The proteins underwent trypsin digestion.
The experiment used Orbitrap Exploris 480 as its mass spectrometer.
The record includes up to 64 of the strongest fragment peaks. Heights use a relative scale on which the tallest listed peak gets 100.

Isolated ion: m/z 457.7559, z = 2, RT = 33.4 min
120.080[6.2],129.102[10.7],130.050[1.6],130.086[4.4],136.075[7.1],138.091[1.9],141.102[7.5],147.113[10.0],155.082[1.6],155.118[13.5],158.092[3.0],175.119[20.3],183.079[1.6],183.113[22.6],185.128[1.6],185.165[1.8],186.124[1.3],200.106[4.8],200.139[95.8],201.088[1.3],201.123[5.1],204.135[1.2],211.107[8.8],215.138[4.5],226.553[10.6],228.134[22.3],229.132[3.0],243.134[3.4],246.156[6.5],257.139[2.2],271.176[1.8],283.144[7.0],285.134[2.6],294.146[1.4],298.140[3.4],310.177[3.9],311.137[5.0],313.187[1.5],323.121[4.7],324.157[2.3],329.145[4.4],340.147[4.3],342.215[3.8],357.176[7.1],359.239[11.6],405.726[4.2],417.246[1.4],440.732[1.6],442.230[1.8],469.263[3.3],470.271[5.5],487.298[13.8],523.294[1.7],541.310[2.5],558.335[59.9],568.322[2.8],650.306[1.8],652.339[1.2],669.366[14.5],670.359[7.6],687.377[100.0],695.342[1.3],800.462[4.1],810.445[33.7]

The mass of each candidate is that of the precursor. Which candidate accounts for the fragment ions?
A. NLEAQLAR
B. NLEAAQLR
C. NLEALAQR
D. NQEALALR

Option A: NLEAQLAR. Matching b and y ions: 9 for A, 7 for B, 7 for C and 3 for D.

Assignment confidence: almost certain
Peak identities: 158.092 y1-NH3, 175.119 y1, 185.128 int LA, 200.139 a2, 201.088 int EA, 211.107 b2-NH3, 215.138 int LE-CO, 228.134 b2, 229.132 y2-NH3, 243.134 int LE, 246.156 y2, 313.187 int AQL, 329.145 int EAQ, 340.147 b3-NH3, 342.215 y3-NH3, 357.176 b3, 359.239 y3, 442.230 int LEAQ, 470.271 y4-NH3, 487.298 y4, 541.310 y5-NH3, 558.335 y5, 687.377 y6, 800.462 y7